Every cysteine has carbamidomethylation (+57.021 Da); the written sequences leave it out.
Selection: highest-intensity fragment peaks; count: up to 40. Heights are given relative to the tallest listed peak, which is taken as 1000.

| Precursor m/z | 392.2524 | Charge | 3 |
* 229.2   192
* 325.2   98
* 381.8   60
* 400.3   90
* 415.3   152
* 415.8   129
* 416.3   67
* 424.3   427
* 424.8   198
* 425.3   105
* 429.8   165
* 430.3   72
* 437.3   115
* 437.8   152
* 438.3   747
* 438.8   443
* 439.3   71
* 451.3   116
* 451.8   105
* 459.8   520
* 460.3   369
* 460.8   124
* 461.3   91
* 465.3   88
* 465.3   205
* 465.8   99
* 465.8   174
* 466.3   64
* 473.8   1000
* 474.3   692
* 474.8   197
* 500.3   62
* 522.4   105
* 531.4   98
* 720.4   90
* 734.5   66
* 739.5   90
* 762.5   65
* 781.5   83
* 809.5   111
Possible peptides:
1. LIRKVQHAPL [firm, 99%]
Modifications: none | Elemental formula: C54H95N17O12 | Precursor error: +0.6 ppm | Cleavages seen: 5 of 9 | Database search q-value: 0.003 | Neutral mass: 1173.735 Da
Assignments:
y2: 229.2
y4: 437.3
b7^2+: 438.3
b8^2+: 473.8
b9^2+: 522.4
y9^2+: 531.4
b6-H2O: 720.4

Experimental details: Sampled organism(s): Homo sapiens. Conditions of this sample: material: neural retina; clinical group: healthy (no visual impairment). The proteins were cleaved with chymotrypsin. MS/MS acquired on timsTOF Pro 2. Fragments were measured at unit resolution, so match them within 0.5 m/z.